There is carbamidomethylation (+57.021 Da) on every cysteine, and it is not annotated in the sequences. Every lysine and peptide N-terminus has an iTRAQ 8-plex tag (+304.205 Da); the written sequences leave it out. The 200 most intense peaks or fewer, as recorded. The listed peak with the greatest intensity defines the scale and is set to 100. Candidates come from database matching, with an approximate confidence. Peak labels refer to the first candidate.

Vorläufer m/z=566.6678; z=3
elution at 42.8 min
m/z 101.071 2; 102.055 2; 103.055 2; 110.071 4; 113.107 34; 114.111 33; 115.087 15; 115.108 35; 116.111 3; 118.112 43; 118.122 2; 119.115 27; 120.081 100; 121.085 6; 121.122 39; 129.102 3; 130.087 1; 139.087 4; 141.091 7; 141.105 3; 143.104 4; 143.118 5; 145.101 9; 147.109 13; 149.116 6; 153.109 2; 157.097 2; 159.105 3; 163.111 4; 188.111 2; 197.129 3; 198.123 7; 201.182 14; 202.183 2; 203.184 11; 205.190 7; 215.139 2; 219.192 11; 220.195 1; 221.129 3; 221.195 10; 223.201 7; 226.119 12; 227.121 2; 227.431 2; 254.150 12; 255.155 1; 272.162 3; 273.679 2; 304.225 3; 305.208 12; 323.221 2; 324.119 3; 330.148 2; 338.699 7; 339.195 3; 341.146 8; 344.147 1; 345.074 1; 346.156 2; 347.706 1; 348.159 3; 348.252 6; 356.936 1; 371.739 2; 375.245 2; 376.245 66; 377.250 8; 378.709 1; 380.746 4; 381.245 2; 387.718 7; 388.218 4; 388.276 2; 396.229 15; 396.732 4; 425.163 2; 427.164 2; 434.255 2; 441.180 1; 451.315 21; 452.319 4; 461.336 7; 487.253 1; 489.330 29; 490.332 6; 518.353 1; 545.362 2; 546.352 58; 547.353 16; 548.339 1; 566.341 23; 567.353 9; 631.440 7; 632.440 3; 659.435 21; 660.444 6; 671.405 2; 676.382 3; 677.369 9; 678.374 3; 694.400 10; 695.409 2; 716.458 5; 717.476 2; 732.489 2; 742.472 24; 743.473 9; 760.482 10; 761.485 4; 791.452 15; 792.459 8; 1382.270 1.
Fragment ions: y(1) +K 451.32 | y(3) +QD 694.40 | y(3)^2+ 347.71 | y(4) +P 791.45 | y(4)^2+ 396.23 | b(1) +A 376.25 | b(2) +I 489.33 | b(3) +G 546.35 | b(4) +I 659.44 | b(5) +T 760.48 | y(3)-18 676.38 | y(3)-17 677.37 | y(3)-18^2+ 338.70 | y(4)-17^2+ 387.72 | b(5)-18 742.47 | a(1) 348.25 | a(2) 461.34 | a(3) 518.35 | a(4) 631.44 | a(5) 732.49 | IT-18 internal 197.13 | PQ-28 internal 198.12 | IT internal 215.14 | PQ internal 226.12 | PQD internal 341.15 | imm Q 101.07 | tag ion 305.21 | tag reporter 113.11 | tag reporter 114.11 | tag reporter 115.11 | tag reporter 116.11 | tag reporter 118.11 | tag reporter 118.12 | tag reporter 119.12 | tag reporter 121.12 | PQ internal isotope 227.12 | b(1) isotope 377.25 | y(4)-17^2+ isotope 388.22 | y(4)^2+ isotope 396.73 | y(1) isotope 452.32 | b(2) isotope 490.33 | b(3) isotope 547.35 | a(4) isotope 632.44 | b(4) isotope 660.44 | y(3)-17 isotope 678.37 | y(3) isotope 695.41 | b(5)-18 isotope 743.47 | b(5) isotope 761.49 | y(4) isotope 792.46
ID: AIGITFPQDK [99%]
PTMs: only the fixed ones
Elemental formula: C64[13C]14H128N18[15N]2O21
Calculated monoisotopic mass: 1696.9973 Da
Precursor error: -9.3 ppm
Stretches of unproven order: Q8-D9

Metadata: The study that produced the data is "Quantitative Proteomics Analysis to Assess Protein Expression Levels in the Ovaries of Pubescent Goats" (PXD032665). The sample was obtained from Capra hircus. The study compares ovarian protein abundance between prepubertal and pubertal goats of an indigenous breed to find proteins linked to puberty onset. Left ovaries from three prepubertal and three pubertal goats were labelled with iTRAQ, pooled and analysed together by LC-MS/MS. Experimental condition: strain: Anhui white goat; material: ovary; itraq mix: prepubertal and pubertal ovaries. The protease here was trypsin. Note that the instrument was Q Exactive HF.